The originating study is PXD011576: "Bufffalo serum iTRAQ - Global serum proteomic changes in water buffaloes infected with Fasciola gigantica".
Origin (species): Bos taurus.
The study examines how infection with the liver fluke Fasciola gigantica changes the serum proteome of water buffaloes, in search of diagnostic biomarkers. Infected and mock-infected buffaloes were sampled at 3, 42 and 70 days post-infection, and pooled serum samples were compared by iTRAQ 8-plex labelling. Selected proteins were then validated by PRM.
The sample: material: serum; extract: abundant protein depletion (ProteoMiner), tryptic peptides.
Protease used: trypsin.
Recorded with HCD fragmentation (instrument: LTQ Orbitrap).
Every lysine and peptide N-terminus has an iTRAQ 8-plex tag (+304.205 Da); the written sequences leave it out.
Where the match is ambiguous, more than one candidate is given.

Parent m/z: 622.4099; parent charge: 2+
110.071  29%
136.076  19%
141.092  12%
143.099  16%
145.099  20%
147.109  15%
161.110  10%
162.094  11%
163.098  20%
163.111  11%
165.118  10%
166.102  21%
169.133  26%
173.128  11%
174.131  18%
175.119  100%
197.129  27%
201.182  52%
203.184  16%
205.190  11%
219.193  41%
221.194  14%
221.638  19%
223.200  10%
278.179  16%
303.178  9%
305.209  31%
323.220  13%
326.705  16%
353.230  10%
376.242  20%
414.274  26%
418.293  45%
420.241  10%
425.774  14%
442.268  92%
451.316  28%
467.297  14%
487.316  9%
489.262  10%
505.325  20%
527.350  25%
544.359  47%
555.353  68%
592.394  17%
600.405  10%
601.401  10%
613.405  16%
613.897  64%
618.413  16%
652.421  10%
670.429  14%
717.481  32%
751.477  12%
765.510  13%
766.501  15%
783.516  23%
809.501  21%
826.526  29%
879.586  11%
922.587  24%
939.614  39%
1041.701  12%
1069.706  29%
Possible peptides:
1. LSIVPVRR (confidence 90%)
Formula: C49[13C]7H102N17[15N]O13 | Monoisotopic mass: 1242.8079 Da | Explained intensity: 28% | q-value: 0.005
Interpreted peaks:
110.071  29% none
136.076  19% none
141.092  12% none
143.099  16% none
145.099  20% none
147.109  15% none
161.110  10% none
162.094  11% none
163.098  20% none
163.111  11% none
165.118  10% none
166.102  21% none
169.133  26% none
173.128  11% none
174.131  18% none
175.119  100% y1
197.129  27% none
201.182  52% none
203.184  16% none
205.190  11% none
219.193  41% none
221.194  14% none
221.638  19% none
223.200  10% none
278.179  16% none
303.178  9% none
305.209  31% none
323.220  13% none
326.705  16% none
353.230  10% PVR internal
376.242  20% none
414.274  26% none
418.293  45% b1
420.241  10% none
425.774  14% none
442.268  92% none
451.316  28% none
467.297  14% none
487.316  9% b2-18
489.262  10% none
505.325  20% b2
527.350  25% none
544.359  47% none
555.353  68% none
592.394  17% none
600.405  10% b3-18
601.401  10% none
613.405  16% prec-18^2
613.897  64% prec-17^2
618.413  16% b3
652.421  10% none
670.429  14% none
717.481  32% b4
751.477  12% none
765.510  13% none
766.501  15% none
783.516  23% none
809.501  21% y7-17
826.526  29% y7
879.586  11% none
922.587  24% none
939.614  39% none
1041.701  12% a7
1069.706  29% b7